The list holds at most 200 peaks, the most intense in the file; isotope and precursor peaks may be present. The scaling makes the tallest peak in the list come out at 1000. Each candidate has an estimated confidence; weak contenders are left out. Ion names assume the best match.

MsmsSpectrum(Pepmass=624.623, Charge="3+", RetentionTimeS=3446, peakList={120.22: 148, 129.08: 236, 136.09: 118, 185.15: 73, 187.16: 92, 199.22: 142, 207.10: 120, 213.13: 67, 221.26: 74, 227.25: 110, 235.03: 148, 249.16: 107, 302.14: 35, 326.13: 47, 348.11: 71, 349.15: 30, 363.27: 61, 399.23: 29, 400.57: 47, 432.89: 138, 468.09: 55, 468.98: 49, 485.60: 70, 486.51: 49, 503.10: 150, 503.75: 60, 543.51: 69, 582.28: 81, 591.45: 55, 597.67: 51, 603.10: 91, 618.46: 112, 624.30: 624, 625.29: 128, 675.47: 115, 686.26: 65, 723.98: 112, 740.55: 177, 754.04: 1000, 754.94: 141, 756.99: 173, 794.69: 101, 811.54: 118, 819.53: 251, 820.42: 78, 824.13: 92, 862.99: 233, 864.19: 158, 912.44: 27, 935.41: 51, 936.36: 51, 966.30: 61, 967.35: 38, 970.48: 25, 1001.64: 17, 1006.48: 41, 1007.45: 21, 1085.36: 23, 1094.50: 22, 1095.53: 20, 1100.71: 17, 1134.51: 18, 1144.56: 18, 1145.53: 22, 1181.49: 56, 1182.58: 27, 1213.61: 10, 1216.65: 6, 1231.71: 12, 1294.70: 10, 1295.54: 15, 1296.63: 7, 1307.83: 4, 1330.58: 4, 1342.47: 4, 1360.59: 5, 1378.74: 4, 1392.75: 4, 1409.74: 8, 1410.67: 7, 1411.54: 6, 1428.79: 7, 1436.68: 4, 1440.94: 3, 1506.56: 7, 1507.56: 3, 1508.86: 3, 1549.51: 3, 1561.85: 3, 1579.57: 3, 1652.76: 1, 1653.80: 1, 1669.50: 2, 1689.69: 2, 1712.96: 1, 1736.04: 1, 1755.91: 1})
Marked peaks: y(3) = 363.27, y(9) = 966.30, y(10) = 1094.50, y(11) = 1181.49, y(11)^2+ = 591.45, y(14)^2+ = 754.04, y(15)^2+ = 819.53, y(16)^2+ = 862.99, b(2) = 235.03, y(1)-H2O = 129.08, y(11)-H2O^2+ = 582.28, b(3)-H2O = 348.11, a(2) = 207.10, Imm-F = 120.22, y(9) isotope = 967.35, y(11) isotope = 1182.58
Sequence: FSMPDLSKDSGMNVSEK
Match confidence: almost certain, 99%
Theoretical neutral mass: 1870.8441 Da
Bond coverage: 7 of 16
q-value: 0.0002
Protein: Prickle-like protein 2 (Prickle2, Q80Y24)
Position in protein: 571-587
Taxon: Mus musculus
Order taken from the database: P4-L6, D9-V14, S15-K17

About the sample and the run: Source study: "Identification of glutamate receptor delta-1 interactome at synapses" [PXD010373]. organism=Mus musculus. Recorded for this sample: strain: Swiss; material: brain synaptic membrane fraction; time: postnatal day 15; extract: immunoprecipitation, on-bead tryptic digest. The proteins were cleaved with trypsin. Instrument used: Orbitrap Fusion Lumos. Fragmentation used: HCD. Fragment m/z values are accurate only to about 0.5.